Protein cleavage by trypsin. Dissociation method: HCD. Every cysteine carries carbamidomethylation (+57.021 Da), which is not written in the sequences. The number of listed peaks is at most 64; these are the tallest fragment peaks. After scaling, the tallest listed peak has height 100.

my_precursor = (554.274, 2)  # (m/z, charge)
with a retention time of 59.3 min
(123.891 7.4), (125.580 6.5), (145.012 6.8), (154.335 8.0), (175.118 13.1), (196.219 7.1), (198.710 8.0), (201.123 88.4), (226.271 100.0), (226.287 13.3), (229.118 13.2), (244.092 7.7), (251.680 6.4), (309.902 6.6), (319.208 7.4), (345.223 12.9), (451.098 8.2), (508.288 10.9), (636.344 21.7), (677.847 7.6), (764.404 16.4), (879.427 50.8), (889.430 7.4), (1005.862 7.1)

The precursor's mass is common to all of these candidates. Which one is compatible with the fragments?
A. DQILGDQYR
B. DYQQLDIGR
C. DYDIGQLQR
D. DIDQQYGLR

D: DIDQQYGLR.

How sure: secure, 99%
Labelled peaks:
175.12 → y1
201.12 → a2
229.12 → b2
244.09 → int DQ
345.22 → y3
508.29 → y4
636.34 → y5
764.40 → y6
879.43 → y7